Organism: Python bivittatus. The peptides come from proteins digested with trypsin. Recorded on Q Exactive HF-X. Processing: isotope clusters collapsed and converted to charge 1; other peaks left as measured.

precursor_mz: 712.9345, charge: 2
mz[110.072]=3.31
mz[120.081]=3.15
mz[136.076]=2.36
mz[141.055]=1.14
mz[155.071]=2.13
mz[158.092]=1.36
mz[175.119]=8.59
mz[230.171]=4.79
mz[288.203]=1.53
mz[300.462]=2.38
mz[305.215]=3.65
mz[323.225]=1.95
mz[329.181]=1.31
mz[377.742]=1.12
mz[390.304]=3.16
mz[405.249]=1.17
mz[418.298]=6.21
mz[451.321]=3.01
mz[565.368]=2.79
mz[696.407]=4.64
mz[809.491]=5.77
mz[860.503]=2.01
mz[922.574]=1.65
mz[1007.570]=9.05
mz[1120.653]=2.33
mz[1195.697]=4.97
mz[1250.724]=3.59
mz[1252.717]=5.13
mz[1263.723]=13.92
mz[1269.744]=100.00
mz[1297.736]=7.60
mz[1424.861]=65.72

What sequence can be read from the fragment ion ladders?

From precursor m/z 712.9345 and charge 2+, the neutral mass comes to 1423.854 Da.

y ladder (C-terminus first), start = water + proton (19.018):
y1 175.119: +156.101 = R
y2 288.203: +113.084 = L/I
y(n) 860.503: +572.300 = a gap that this step does not resolve
y(n) 1007.570: +147.067 = F
Step from the final y ion to the whole peptide (MH+): 417.29 = L/I with the terminal +304.21

b-ion ladder, read starting at the N-terminus, from a single proton (1.007):
b1 418.298: +417.291 = L/I with the terminal +304.21
b2 565.368: +147.070 = F
b3 696.407: +131.039 = M
b4 809.491: +113.084 = L/I
b5 922.574: +113.083 = L/I

b 922.574 plus y 288.203 differs from the neutral mass plus two protons by 215.09 = tentatively N + T, or Q + S, order unknown

Sequence with mass gaps: (+304.21)-LFMLL[gap 215.09]LR. Each L may be isoleucine.

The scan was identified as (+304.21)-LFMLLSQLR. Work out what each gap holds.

SQ weighs 215.091, for the gap of 215.09.
The peptide's calculated mass is 1423.855 Da.

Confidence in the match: firm, 99%
Interpreted peaks:
120.081 imm. F
158.092 y1-NH3
175.119 y1
288.203 y2
305.215 whole tag
390.304 a1
418.298 b1
565.368 b2
696.407 b3
809.491 b4
860.503 y7
922.574 b5
1007.570 y8
1424.861 prec